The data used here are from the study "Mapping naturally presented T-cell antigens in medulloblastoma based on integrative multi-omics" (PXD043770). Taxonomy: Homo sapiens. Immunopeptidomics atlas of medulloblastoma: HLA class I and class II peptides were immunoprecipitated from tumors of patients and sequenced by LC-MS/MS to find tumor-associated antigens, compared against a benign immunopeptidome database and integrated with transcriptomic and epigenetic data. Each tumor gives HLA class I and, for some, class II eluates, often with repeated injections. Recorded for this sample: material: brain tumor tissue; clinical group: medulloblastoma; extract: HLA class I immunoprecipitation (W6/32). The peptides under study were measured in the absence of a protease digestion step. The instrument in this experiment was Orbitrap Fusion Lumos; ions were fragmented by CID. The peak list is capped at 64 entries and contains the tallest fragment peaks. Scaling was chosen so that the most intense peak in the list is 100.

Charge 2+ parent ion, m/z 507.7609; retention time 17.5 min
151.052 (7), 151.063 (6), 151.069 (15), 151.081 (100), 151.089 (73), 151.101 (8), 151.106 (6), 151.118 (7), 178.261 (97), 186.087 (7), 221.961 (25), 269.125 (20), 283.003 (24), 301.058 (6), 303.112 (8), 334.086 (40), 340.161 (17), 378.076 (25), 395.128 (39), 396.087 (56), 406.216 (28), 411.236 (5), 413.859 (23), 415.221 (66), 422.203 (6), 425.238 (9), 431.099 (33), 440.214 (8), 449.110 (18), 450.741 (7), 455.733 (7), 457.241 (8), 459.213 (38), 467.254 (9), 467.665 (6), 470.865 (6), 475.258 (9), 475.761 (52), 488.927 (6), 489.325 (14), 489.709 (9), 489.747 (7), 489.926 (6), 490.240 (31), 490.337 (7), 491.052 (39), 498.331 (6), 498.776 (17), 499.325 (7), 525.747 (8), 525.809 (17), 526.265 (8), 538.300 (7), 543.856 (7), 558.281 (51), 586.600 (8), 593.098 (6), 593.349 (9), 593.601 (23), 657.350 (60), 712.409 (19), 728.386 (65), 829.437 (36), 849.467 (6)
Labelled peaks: 303.112 (y2 +HM[+15.9949]); 459.213 (y3 +R); 558.281 (y4 +V); 657.350 (y5 +V); 728.386 (y6 +A); 829.437 (y7 +T); 415.221 (y7^2+); 450.741 (y8^2+ +A); 186.087 (b2 +NA); 457.241 (b5 +TAV); 712.409 (b7 +VR); 849.467 (b8 +H); 425.238 (b8^2+); 593.349 (y5-CH4SO); 406.216 (y7-H2O^2+); 269.125 (b3-H2O); 340.161 (b4-H2O); 440.214 (b5-NH3); 538.300 (b6-H2O); 475.761 (prec-CH4SO^2+)
Rank 1: NATAVVRHM[+15.9949]
Confidence: almost certain
PTMs: oxidation on M9
Elemental formula: C41H71N15O13S
Calculated mass: 1013.5076 Da
Precursor mass error: -0.4 ppm
Bonds covered: 8 of 8
Observed mass: 1013.507 Da